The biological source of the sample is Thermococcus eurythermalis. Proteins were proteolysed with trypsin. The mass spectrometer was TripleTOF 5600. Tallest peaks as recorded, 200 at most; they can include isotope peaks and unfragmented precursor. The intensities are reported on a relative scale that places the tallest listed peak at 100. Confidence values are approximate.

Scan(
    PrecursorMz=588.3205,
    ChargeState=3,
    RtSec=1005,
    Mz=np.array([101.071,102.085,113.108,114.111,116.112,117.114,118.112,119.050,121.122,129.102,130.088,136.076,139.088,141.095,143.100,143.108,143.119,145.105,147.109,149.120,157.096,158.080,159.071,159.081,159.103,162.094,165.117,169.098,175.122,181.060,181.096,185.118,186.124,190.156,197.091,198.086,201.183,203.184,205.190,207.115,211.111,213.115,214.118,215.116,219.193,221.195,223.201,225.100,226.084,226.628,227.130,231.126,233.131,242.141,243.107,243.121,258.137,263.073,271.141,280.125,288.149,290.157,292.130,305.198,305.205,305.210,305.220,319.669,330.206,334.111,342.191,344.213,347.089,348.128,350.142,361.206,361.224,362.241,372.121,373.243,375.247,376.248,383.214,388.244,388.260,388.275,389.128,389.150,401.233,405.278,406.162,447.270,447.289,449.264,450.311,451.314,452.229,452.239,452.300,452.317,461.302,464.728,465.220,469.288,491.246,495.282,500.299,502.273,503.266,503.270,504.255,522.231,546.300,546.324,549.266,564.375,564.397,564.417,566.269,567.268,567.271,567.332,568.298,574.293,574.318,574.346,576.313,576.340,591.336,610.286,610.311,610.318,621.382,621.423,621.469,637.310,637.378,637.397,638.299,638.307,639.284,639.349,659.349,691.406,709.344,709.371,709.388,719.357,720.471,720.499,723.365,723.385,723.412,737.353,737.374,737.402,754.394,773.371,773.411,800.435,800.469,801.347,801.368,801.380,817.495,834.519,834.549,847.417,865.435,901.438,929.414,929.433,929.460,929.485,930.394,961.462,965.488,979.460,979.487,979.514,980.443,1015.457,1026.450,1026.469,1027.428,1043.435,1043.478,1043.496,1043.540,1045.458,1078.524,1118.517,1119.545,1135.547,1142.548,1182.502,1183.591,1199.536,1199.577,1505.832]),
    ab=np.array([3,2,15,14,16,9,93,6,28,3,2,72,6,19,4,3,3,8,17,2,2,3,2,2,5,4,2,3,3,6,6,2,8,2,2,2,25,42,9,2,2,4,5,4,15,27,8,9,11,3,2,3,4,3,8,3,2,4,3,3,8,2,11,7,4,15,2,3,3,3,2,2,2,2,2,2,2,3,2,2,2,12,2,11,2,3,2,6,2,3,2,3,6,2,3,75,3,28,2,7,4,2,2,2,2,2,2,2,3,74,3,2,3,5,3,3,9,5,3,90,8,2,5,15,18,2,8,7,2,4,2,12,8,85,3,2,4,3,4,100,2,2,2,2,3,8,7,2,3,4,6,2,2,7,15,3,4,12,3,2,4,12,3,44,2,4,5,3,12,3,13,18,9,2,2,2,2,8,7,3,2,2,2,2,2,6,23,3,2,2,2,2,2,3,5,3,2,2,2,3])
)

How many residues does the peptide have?
Peptide length = 10 residues.

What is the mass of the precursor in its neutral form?
Take the m/z, subtract 1.00728, multiply what remains by 3, and you get 1761.940 Da.

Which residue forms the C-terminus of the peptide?
Lysine, symbol K.

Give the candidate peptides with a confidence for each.
[+304.2054]-M[+15.9949]DAYQNVGIK[+304.2054]
Confidence in the match: very strong
Alternatives: none

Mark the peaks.
m/z 101.071: Q immonium
m/z 113.108: reporter ion
m/z 114.111: reporter ion
m/z 116.112: reporter ion
m/z 117.114: reporter ion
m/z 118.112: reporter ion
m/z 121.122: reporter ion
m/z 136.076: Y immonium
m/z 271.141: int(NVG)
m/z 305.210: tag ion
m/z 451.314: y1+
m/z 452.239: b1+
m/z 503.270: b2-CH4SO+
m/z 549.266: b2-H2O+
m/z 564.397: y2+
m/z 567.271: b2+
m/z 574.318: b3-CH4SO+
m/z 610.318: a3+
m/z 621.423: y3+
m/z 638.307: b3+
m/z 720.499: y4+
m/z 737.374: b4-CH4SO+
m/z 773.371: a4+
m/z 801.380: b4+
m/z 817.495: y5-NH3+
m/z 834.549: y5+
m/z 865.435: b5-CH4SO+
m/z 901.438: a5+
m/z 929.433: b5+
m/z 979.487: b6-CH4SO+
m/z 1026.450: b6-NH3+
m/z 1043.478: b6+
m/z 1142.548: b7+
m/z 1182.502: b8-NH3+
m/z 1199.577: b8+